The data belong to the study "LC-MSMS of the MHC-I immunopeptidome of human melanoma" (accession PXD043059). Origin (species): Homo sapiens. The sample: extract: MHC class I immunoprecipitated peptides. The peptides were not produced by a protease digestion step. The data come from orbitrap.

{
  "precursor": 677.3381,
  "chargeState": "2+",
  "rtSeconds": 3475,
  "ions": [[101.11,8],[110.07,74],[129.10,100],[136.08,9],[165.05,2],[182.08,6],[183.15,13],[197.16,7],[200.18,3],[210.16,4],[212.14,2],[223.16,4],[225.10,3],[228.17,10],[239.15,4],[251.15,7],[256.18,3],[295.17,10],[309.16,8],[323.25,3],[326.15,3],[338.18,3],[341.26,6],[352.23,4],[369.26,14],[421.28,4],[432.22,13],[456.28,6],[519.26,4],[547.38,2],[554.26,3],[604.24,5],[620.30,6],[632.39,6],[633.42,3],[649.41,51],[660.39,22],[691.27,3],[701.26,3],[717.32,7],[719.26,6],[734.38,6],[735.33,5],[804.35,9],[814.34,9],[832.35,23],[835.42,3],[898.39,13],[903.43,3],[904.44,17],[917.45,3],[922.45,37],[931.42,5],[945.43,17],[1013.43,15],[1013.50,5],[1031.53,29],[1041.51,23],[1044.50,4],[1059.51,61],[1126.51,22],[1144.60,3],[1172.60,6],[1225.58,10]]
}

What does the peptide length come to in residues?
The peptide has 11 residues.

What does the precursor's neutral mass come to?
From (m/z − 1.00728) × 2 we get 1352.662 Da.

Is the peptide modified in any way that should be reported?
No modification to report.

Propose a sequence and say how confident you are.
KVLDYDTSHIY
Confidence in the match: high
Not ruled out: -

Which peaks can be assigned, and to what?
mz,ion
110.07,imm H
1059.51,b9
922.45,b8
1041.51,b9-H2O
1126.51,y9
904.44,b8-H2O
1013.43,y8
432.22,y3
898.39,y7
295.17,y2
228.17,b2
1225.58,y10
136.08,imm Y
101.11,a1
251.15,int(HI)
717.32,y6-H2O
456.28,b4
341.26,b3
182.08,y1
1172.60,b10
620.30,y5
734.38,b6
735.33,y6
519.26,y4
210.16,b2-H2O
223.16,int(HI-CO)
323.25,b3-H2O
225.10,int(SH)
326.15,int(TSH)
200.18,a2
1144.60,a10
338.18,int(SHI)
835.42,b7